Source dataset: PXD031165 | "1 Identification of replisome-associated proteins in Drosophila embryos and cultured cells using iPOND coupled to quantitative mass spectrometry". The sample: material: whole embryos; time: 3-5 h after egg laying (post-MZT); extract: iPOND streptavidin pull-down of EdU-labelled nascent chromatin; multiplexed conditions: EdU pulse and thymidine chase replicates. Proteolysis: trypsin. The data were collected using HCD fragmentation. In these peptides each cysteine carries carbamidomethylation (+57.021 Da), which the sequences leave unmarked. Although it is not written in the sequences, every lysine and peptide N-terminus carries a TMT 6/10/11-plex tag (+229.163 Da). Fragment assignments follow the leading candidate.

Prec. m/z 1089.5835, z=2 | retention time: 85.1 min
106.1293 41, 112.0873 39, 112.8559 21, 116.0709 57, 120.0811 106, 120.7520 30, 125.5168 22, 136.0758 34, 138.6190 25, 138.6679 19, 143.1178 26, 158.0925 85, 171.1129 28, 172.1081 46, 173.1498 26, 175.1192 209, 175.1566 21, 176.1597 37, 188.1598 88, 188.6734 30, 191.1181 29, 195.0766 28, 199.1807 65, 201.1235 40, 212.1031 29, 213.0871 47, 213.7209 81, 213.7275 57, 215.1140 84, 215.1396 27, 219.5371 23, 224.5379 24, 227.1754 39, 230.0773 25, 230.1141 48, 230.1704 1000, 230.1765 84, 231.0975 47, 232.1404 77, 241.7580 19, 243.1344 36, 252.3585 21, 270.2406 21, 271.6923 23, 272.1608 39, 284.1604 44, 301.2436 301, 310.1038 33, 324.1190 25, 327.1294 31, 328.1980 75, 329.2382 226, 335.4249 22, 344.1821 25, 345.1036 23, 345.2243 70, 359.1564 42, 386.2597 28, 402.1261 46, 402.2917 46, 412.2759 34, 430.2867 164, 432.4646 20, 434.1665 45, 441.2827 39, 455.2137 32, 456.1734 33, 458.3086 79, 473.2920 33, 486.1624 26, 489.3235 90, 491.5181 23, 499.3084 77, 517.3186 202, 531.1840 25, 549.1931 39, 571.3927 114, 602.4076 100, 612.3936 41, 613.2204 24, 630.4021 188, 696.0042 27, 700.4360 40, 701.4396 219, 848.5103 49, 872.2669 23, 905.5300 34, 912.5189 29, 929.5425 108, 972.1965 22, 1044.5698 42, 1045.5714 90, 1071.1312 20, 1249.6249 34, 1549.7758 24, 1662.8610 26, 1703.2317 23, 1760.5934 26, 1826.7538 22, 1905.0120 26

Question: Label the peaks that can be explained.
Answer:
- y1 +R, 175.1192
- y2 +G, 232.1404
- y3 +L, 345.2243
- y4 +L, 458.3086
- y5 +I, 571.3927
- y6 +E, 700.4360
- y8 +QT, 929.5425
- y9 +D, 1044.5698
- b1 +V, 329.2382
- b2 +T, 430.2867
- b3 +S, 517.3186
- b4 +L, 630.4021
- b5 +A, 701.4396
- b6 +F, 848.5103
- b7 +G, 905.5300
- b10 +NDD, 1249.6249
- y1-NH3, 158.0925
- y2-NH3, 215.1140
- y3-NH3, 328.1980
- y4-NH3, 441.2827
- y8-NH3, 912.5189
- b2-H2O, 412.2759
- b3-H2O, 499.3084
- b4-H2O, 612.3936
- a1, 301.2436
- a2, 402.2917
- a3, 489.3235
- a4, 602.4076
- internal LG-CO, 143.1178
- internal LG, 171.1129
- internal IL-CO, 199.1807
- internal SL, 201.1235
- internal QT-H2O, 212.1031
- internal TE-H2O, 213.0871
- internal EI-CO, 215.1396
- internal IL, 227.1754
- internal ND, 230.0773
- internal QT, 230.1141
- internal TE, 231.0975
- internal EI, 243.1344
- internal SLA, 272.1608
- internal TEI, 344.1821
- internal NDD, 345.1036
- internal QTE, 359.1564
- internal GNDD, 402.1261
- internal FGND, 434.1665
- Imm-R-NH3, 112.0873
- Imm-F, 120.0811
- intact tag, 230.1704

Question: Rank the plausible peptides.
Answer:
1. VTSLAFGNDDQTEILLGR - high

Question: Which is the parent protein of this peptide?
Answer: LD47540p (l(2)k09848, Q7K4B2), residues 57 to 74.

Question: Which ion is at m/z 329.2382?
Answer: m/z 329.2382 corresponds to b1, i.e. the first residue (V), charge 1+.

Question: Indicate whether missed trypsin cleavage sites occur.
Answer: Missed cleavages: none.